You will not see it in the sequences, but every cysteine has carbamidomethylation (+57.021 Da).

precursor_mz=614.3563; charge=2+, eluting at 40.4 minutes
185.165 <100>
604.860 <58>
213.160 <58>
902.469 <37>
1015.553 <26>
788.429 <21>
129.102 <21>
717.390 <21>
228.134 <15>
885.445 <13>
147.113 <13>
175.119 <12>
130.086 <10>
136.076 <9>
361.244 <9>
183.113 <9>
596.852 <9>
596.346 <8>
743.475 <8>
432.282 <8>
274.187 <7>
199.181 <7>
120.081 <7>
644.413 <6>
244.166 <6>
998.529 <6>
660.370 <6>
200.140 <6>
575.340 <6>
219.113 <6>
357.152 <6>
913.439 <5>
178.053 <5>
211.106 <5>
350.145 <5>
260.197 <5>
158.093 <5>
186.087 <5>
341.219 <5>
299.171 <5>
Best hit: VIINAGNNATLK
Match probability: 0.99
Mods: none
Molecular formula: C53H94N16O17
Monoisotopic mass: 1226.6983 Da
Error: -0.2 ppm
Matched intensity: 69%
Backbone bonds with an ion: 9 of 11
Precursor neutral mass: 1226.698 Da
What each peak is:
y1-18	129.102
y1-17	130.086
y1	147.113
int(NA-28)	158.093
a2	185.165
int(NA)	186.087
int(IN-28)	200.140
b2	213.160
int(IN)	228.134
y2	260.197
int(INA)	299.171
int(IIN)	341.219
int(NAGN)	357.152
y3	361.244
y4	432.282
y6	660.370
y7	717.390
y8	788.429
y9-17	885.445
y9	902.469
y10-17	998.529
y10	1015.553

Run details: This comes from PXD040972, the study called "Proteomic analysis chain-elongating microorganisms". Sample details: organism: Clostridium kluyveri-dominated enrichment culture; material: cell pellet; medium: mineral medium. Digest: trypsin. Instrument and fragmentation method: Q Exactive, HCD.